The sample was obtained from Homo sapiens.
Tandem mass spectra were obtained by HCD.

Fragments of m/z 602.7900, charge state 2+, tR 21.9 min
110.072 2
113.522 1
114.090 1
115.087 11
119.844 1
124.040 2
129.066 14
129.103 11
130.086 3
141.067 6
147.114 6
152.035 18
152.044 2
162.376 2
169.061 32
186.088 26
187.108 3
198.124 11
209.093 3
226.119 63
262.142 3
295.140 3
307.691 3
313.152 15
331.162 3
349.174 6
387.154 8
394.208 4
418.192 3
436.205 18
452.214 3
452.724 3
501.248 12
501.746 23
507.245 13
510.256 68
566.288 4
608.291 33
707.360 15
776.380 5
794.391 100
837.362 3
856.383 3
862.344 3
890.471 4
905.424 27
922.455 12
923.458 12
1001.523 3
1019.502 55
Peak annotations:
147.11 → y(1) +K
262.14 → y(2) +D
349.17 → y(3) +S
436.21 → y(4) +S
507.25 → y(5) +A
608.29 → y(6) +T
707.36 → y(7) +V
794.39 → y(8) +S
922.46 → y(9) +Q
1019.50 → y(10) +P
510.26 → y(10)++
186.09 → b(2) +GQ
129.10 → y(1)-H2O
130.09 → y(1)-NH3
331.16 → y(3)-H2O
418.19 → y(4)-H2O
776.38 → y(8)-H2O
905.42 → y(9)-NH3
452.72 → y(9)-H2O++
501.25 → y(10)-H2O++
501.75 → y(10)-NH3++
169.06 → b(2)-NH3
187.11 → SV internal
198.12 → QP-CO internal
226.12 → QP internal
295.14 → PQS-H2O internal
313.15 → PQS internal
923.46 → y(9) isotope
Interpretation: GQPQSVTASSDK (90%)
Mods: none
Molecular formula: C48H81N15O21
Mass error: -6.4 ppm
Share of listed intensity explained: 85%
Observed mass: 1203.565 Da
Order not shown by the fragments: G1-Q2